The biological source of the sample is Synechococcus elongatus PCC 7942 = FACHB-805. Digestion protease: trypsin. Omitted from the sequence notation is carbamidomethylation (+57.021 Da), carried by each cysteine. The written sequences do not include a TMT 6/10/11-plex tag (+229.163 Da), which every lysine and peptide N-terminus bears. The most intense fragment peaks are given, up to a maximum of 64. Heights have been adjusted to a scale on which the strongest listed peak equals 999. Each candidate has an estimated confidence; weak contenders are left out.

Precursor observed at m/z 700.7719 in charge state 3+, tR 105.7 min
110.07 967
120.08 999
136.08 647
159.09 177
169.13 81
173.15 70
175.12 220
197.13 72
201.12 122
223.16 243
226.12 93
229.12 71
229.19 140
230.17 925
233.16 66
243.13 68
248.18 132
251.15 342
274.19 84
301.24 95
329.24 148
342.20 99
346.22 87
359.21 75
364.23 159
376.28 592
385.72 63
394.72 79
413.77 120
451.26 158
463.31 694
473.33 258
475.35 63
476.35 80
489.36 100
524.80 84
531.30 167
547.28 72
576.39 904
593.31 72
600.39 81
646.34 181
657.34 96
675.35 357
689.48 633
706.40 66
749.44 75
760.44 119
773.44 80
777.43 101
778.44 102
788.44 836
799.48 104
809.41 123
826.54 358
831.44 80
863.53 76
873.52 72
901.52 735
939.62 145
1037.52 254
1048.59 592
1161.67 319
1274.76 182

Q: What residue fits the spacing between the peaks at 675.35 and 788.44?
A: The gap equals 113.09 and corresponds to leucine or isoleucine (L/I), which has a residue mass of 113.08.

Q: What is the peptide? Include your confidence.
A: VSDGSLLFLLHLISK (90%)

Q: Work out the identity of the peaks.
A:
120.08	immonium F
110.07	immonium H
230.17	whole tag
576.39	y3
788.44	b6
901.52	b7
463.31	y2
689.48	y4
376.28	y1
1048.59	b8
826.54	y5
675.35	b5
251.15	LH internal
1161.67	b9
223.16	y2-H2O(2+)
1274.76	b10
531.30	b3
364.23	LLH internal
451.26	HLIS internal
329.24	b1
939.62	y6
201.12	SL internal
413.77	y5(2+)
760.44	a6
657.34	b5-H2O
301.24	a1
600.39	y8(2+)
873.52	a7

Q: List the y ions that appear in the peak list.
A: y1, y2, y3, y4, y5, y6 and y8.

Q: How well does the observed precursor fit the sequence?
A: +8.5 ppm, based on a calculated m/z of 700.7659.

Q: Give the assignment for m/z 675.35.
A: The m/z 675.35 peak is b5, meaning the first 5 residues (VSDGS), charge 1+.

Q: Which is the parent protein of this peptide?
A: site-specific DNA-methyltransferase (adenine-specific) (Synpcc7942_1060, Q31PC9), residues 413 to 427.